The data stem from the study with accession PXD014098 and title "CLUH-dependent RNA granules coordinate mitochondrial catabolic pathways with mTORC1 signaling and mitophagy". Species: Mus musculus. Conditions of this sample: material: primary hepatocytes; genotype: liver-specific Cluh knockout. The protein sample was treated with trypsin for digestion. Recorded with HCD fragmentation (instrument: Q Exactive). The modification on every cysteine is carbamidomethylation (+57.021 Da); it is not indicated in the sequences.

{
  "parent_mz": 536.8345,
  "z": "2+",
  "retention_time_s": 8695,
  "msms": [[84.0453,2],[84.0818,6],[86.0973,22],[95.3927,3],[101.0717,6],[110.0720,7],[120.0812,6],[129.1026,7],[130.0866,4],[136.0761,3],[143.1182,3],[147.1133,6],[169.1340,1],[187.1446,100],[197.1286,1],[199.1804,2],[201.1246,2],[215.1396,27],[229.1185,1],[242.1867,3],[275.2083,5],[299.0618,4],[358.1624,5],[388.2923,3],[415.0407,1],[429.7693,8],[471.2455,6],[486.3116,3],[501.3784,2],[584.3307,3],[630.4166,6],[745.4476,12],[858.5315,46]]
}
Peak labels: 147.1133 (y1); 275.2083 (y2); 388.2923 (y3); 501.3784 (y4); 630.4166 (y5); 745.4476 (y6); 858.5315 (y7); 429.7693 (y7++); 486.3116 (y8++); 215.1396 (b2); 129.1026 (y1-H2O); 130.0866 (y1-NH3); 197.1286 (b2-H2O); 187.1446 (a2); 201.1246 (int(LD-CO)); 229.1185 (int(LD)); 242.1867 (int(LK)); 358.1624 (int(LDE)); 471.2455 (int(ILDE)); 84.0453 (imm E-H2O); 84.0818 (imm K-NH3); 86.0973 (imm L/I)
Peptide: TILDELLKK, 99%
Modified residues: none
Explained intensity: 88%
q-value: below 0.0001
Species: Mus musculus
Observed mass: 1071.654 Da
Order taken from the database: none